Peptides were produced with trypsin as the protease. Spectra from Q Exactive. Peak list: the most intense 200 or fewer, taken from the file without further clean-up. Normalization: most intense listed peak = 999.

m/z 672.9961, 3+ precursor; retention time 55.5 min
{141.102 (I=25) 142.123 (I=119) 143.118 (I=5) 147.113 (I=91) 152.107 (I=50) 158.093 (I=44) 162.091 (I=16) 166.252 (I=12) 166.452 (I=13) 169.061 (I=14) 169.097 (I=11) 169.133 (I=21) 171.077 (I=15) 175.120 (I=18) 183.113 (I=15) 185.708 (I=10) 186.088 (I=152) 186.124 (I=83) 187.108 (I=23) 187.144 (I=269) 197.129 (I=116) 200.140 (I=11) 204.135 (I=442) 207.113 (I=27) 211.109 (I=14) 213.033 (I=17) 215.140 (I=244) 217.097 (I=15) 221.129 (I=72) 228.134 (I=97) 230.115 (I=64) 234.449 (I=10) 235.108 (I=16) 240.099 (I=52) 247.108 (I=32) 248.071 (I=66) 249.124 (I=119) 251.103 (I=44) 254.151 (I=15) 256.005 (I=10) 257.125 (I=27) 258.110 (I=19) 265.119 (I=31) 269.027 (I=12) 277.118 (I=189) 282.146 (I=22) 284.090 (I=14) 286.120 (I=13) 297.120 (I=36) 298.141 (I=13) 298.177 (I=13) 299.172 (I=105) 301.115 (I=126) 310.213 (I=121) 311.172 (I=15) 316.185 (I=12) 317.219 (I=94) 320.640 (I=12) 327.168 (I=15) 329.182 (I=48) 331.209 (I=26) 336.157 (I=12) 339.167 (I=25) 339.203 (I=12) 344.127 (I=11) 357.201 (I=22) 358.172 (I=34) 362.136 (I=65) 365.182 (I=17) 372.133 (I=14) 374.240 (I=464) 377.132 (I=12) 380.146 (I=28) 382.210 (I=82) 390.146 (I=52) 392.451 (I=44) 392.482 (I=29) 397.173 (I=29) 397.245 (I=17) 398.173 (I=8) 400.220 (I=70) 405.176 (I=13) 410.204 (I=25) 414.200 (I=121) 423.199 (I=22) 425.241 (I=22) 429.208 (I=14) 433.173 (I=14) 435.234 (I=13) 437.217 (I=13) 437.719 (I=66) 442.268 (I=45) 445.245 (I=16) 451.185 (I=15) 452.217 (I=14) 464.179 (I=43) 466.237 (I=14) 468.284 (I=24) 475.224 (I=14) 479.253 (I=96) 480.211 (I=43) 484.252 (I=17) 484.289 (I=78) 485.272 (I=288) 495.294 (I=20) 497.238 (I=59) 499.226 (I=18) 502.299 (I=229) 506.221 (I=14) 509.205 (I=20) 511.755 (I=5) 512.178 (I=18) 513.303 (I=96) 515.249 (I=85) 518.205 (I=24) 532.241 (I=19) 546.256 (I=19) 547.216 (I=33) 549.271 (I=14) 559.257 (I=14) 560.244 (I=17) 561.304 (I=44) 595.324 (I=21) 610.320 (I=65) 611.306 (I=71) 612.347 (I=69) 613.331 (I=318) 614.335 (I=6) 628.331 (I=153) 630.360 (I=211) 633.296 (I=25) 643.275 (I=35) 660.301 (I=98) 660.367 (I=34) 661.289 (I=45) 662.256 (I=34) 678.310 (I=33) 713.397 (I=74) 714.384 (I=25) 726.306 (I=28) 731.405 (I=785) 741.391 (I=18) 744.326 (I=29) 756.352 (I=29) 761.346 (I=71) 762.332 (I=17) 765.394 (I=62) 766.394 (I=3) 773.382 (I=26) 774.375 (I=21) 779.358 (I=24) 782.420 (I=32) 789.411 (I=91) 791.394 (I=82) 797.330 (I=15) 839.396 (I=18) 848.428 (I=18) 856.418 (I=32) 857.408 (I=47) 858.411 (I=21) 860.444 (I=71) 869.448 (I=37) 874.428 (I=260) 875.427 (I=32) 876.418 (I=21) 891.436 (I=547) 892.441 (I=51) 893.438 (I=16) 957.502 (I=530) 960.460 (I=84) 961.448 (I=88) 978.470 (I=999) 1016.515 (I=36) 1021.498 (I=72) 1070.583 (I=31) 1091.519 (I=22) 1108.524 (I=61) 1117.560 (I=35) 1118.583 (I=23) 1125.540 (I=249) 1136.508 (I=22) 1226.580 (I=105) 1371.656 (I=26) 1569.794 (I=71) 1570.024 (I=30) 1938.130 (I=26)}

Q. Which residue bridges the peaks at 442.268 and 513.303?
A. Here the gap is 71.035, a match for alanine (A) with its residue mass of 71.037.

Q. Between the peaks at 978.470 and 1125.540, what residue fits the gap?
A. For a gap of 147.070, the match is phenylalanine (F), with residue mass 147.068.

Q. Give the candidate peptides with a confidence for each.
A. LTLNADYTFSC[+57.0215]TQQGLGK
Conf.: 0.99
Runners-up: none close

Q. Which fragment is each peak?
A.
ion	m/z
y1	147.113
internal NA-CO	158.093
internal NA	186.088
y2-H2O	186.124
y2-NH3	187.108
a2	187.144
b2-H2O	197.129
internal LN-CO	200.140
y2	204.135
internal FS-CO	207.113
b2	215.140
internal FS-H2O	217.097
internal TF-CO	221.129
internal LN	228.134
internal TQ	230.115
internal FS	235.108
internal YT-H2O	247.108
internal SC[+57.0215]	248.071
internal TF	249.124
internal QQ	257.125
internal YT	265.119
internal LNA	299.172
internal NAD	301.115
b3-H2O	310.213
internal TLN-H2O	311.172
y3	317.219
internal TLN	329.182
internal TFS	336.157
y7-H2O(2+)	357.201
internal TQQ	358.172
internal DYT-H2O	362.136
internal C[+57.0215]TQ-H2O	372.133
y4	374.240
internal DYT	380.146
internal C[+57.0215]TQ	390.146
internal TLNA	400.220
internal LNAD	414.200
b4-NH3	425.241
y8-H2O(2+)	437.217
b4	442.268
internal ADYT	451.185
internal NADY	464.179
y5-NH3	485.272
b5-H2O	495.294
y5	502.299
b5	513.303
internal C[+57.0215]TQQ	518.205
b6-H2O	610.320
b6-NH3	611.306
y6-NH3	613.331
y6-NH3 13C	614.335
b6	628.331
y6	630.360
y7-H2O	713.397
y7-NH3	714.384
y7	731.405
y13-NH3(2+)	744.326
b7-H2O	773.382
b7-NH3	774.375
y14-H2O(2+)	779.358
b7	791.394
b8-H2O	874.428
b8-H2O 13C	875.427
y8	891.436
y8 13C	892.441
y8 13C2	893.438
y9-H2O	960.460
y9-NH3	961.448
y9	978.470
b9-H2O	1021.498
b10-H2O	1108.524
y10	1125.540
y11	1226.580

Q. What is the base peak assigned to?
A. The annotation at m/z 978.470 is y9, which stands for the last 9 residues (SCTQQGLGK), charge 1+.

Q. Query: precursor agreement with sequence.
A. Computed m/z 672.9947, giving +2.1 ppm error.